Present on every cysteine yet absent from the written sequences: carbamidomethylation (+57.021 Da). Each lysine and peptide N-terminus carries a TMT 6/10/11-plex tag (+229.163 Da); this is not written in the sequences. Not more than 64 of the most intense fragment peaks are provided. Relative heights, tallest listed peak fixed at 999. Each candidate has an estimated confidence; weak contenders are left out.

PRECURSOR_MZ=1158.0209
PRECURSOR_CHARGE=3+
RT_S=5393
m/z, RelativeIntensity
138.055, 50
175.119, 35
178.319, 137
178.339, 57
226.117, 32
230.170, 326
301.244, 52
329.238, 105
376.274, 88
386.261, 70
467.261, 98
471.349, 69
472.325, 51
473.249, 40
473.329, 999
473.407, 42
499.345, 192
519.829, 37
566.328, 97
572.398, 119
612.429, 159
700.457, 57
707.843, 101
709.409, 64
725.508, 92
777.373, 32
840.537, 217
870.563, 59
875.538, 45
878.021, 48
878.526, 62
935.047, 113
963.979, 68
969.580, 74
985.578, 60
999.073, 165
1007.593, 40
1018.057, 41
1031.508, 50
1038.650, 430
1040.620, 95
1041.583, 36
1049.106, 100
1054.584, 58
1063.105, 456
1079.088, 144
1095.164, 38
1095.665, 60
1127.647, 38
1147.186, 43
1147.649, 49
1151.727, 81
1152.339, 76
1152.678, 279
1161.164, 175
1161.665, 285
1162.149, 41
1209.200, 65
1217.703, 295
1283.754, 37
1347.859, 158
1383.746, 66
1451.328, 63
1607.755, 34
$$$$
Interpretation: VGILLDEASGVNKNQQPVLPAGLQVPK [99%]
Modifications: only the fixed ones
Molecular formula: C148[13C]12H270N37[15N]3O44
Theoretical neutral mass: 3471.0433 Da
Bonds covered: 21 of 26
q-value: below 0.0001
Organism: Homo sapiens
Order not fixed by the main ion series: G10-V11, N12-K13, P17-V18, P20-A21, G22-L23
Peak annotations:
- 473.329: y(2)
- 1063.105: b(16)^2
- 1038.650: y(8)
- 230.170: whole tag
- 1217.703: b(19)^2
- 1161.665: b(18)^2 isotope
- 1152.678: precursor-NH3^3 isotope
- 840.537: b(6)
- 499.345: b(3)
- 1161.164: b(18)^2
- 999.073: b(15)^2
- 612.429: b(4)
- 1347.859: y(11)
- 572.398: y(3)
- 935.047: b(14)^2
- 329.238: b(1)
- 467.261: int(PAGLQ)
- 566.328: int(PAGLQV)
- 1040.620: b(8)
- 725.508: b(5)
- 376.274: y(1)
- 1151.727: y(9)
- 1152.339: precursor-NH3^3
- 969.580: b(7)
- 386.261: b(2)
- 471.349: a(3)
- 1209.200: b(19)-NH3^2
- 878.526: b(13)^2 isotope
- 1095.665: y(16)^2 isotope
- 870.563: y(6)
- 1054.584: b(16)-NH3^2
- 700.457: y(4)
- 301.244: a(1)
- 878.021: b(13)^2
- 1095.164: y(16)^2
- 1127.647: b(9)
- 519.829: y(8)^2
- 1283.754: b(11)
- 226.117: int(QP)

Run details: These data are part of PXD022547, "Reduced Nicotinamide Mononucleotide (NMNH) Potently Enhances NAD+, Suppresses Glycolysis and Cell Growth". The sample was obtained from Homo sapiens. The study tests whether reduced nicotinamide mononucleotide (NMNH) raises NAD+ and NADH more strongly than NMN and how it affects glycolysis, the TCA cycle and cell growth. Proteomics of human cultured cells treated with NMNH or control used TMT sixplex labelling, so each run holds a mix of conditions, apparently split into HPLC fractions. The digesting enzyme was trypsin. Mass spectrometer Orbitrap Fusion Lumos, fragmentation HCD.